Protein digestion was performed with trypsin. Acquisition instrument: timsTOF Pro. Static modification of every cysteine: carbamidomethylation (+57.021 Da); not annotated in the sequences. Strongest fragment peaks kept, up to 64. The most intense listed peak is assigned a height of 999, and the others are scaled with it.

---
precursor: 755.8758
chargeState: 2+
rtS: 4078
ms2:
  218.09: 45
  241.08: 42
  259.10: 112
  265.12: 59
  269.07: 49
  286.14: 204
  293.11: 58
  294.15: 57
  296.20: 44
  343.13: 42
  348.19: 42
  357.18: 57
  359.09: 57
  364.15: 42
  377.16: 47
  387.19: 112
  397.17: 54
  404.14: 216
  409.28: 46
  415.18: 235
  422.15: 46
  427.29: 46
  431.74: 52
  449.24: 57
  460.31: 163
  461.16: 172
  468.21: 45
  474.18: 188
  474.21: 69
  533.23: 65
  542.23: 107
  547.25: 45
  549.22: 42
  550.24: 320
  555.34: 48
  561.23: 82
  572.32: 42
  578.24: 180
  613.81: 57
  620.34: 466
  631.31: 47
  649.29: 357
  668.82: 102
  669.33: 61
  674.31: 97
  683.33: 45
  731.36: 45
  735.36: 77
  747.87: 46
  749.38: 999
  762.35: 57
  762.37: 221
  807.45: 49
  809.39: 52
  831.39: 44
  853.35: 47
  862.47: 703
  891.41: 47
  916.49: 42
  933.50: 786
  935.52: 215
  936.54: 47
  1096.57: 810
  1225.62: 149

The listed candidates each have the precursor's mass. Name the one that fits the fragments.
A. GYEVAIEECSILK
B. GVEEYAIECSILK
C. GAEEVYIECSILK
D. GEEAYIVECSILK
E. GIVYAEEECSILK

B - GVEEYAIECSILK. Matches among the b and y ions: 5 for A, 14 for B, 8 for C, 5 for D and 5 for E.

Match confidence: confident
Peak assignments: {"y4": 460.31, "y5": 620.34, "y6": 749.38, "y7": 862.47, "y7^2": 431.74, "y8": 933.50, "y9": 1096.57, "y10": 1225.62, "b3": 286.14, "b4": 415.18, "b5": 578.24, "b6": 649.29, "b7": 762.37, "b8": 891.41, "y8-NH3": 916.49, "y11-H2O^2": 668.82, "b4-H2O": 397.17, "a4": 387.19, "int(EY)": 293.11, "int(YAI)": 348.19, "int(EYA)": 364.15, "int(EEY-H2O)": 404.14, "int(EEY)": 422.15}